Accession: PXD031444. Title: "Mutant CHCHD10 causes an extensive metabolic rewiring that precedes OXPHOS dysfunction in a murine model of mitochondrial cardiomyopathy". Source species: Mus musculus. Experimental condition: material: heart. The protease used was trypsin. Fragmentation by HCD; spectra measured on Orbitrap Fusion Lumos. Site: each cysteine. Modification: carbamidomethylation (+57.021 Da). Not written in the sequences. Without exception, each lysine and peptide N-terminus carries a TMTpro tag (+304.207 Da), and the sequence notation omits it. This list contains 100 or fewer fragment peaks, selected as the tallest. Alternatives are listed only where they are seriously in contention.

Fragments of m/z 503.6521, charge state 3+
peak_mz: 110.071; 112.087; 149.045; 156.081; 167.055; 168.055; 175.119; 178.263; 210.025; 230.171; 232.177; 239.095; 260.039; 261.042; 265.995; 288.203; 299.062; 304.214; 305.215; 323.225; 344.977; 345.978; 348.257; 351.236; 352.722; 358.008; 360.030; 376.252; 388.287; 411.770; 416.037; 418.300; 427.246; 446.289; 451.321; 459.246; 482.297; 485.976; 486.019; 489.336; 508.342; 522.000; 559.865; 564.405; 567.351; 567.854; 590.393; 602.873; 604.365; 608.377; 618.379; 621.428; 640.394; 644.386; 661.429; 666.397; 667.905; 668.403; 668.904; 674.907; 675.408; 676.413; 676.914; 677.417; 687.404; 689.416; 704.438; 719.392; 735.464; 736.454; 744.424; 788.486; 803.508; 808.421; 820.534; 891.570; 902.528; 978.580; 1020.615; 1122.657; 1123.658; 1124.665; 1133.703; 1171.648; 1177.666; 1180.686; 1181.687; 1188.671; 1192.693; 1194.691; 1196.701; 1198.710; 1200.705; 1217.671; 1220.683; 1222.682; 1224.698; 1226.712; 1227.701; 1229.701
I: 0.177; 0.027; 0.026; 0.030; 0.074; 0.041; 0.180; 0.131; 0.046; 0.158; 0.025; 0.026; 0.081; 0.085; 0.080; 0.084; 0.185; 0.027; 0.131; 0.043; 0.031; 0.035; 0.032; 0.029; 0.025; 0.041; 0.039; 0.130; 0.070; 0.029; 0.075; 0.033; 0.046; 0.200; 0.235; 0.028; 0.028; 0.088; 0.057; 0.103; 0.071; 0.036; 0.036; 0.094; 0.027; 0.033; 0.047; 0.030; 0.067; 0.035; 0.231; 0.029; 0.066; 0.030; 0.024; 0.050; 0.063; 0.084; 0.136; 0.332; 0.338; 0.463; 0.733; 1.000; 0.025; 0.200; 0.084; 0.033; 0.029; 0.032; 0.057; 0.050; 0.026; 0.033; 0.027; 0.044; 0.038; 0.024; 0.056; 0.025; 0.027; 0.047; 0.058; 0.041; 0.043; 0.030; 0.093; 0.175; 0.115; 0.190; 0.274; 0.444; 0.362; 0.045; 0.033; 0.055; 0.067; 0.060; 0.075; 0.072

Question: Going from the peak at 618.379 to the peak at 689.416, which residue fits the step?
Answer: Spacing 71.037 -> alanine (A), residue mass 71.037.

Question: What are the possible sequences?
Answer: ALEAVNKR, probability 99%

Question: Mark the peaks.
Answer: 175.119 -> y1; 304.214 -> y2(2+); 820.534 -> y4; 891.570 -> y5; 446.289 -> y5(2+); 1020.615 -> y6; 1133.703 -> y7; 567.351 -> y7(2+); 376.252 -> b1; 489.336 -> b2; 618.379 -> b3; 689.416 -> b4; 788.486 -> b5; 902.528 -> b6; 704.438 -> y3-17; 352.722 -> y3-17(2+); 803.508 -> y4-17; 348.257 -> a1; 112.087 -> Imm-R-17; 305.215 -> cleaved tag; 567.854 -> y7(2+) iso1